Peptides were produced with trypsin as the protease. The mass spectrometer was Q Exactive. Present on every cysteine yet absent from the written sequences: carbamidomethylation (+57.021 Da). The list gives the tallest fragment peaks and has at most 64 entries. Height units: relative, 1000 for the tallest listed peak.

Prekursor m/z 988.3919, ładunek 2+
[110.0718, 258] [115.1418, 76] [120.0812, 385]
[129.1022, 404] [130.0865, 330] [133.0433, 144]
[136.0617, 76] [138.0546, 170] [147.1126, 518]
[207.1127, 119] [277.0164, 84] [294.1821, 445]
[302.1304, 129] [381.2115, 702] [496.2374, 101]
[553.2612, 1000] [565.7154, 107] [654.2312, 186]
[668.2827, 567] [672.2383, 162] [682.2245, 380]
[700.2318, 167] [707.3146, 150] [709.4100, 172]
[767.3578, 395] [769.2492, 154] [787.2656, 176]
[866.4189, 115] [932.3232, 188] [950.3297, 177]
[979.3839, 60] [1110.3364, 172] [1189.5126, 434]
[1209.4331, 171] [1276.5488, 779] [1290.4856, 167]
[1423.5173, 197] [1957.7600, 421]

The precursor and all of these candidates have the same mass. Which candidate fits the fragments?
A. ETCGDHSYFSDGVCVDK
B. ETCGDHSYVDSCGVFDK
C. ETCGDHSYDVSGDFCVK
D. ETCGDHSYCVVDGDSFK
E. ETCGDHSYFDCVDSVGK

D, ETCGDHSYCVVDGDSFK. Matched b and y fragment ions: 7 for A, 7 for B, 8 for C, 16 for D and 7 for E.

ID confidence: 0.99
Identified fragments: 110.07 is imm H; 120.08 is imm F; 129.10 is y(1)-18; 130.09 is y(1)-17; 133.04 is imm C(cam); 147.11 is y(1); 294.18 is y(2); 381.21 is y(3); 496.24 is y(4); 553.26 is y(5); 668.28 is y(6); 672.24 is a(6); 682.22 is b(6)-18; 700.23 is b(6); 707.31 is y(12)^2; 767.36 is y(7); 769.25 is b(7)-18; 787.27 is b(7); 866.42 is y(8); 932.32 is b(8)-18; 950.33 is b(8); 979.38 is precursor-18^2; 1189.51 is y(10); 1209.43 is b(10); 1276.55 is y(11); 1290.49 is b(11)-18; 1423.52 is b(12)